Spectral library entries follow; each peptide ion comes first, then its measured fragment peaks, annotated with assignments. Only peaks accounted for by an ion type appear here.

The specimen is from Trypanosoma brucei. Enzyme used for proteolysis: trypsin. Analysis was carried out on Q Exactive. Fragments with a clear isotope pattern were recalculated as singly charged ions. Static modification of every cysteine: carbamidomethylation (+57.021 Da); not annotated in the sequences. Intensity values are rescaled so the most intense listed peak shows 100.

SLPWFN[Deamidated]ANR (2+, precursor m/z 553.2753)
120.081; 10 = imm F / 158.093; 1 = y1-NH3+ / 159.092; 11 = imm W / 173.129; 47 = a2+ / 175.119; 10 = y1+ /
201.124; 9 = b2+ / 256.145; 36 = int PW-CO / 284.140; 35 = int PW / 360.200; 23 = y3+ / 431.208; 1 = int PWF /
475.227; 16 = y4+ / 605.269; 2 = y5-NH3+ / 622.296; 86 = y5+ / 791.348; 5 = y6-NH3+ / 808.376; 57 = y6+ /
888.401; 2 = y7-NH3+ / 905.429; 100 = y7+
Certainty: confident

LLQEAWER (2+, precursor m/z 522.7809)
101.071; 30 = imm Q / 158.092; 11 = y1-NH3+ / 159.092; 42 = imm W / 175.119; 89 = y1+ / 199.181; 83 = a2+ /
227.176; 24 = b2+ / 286.156; 19 = y2-H2O+ / 304.163; 14 = y2+ / 490.237; 13 = y3+ / 561.280; 39 = y4+ /
800.367; 44 = y6-H2O+ / 801.352; 18 = y6-NH3+ / 818.374; 100 = y6+
Certainty: fairly confident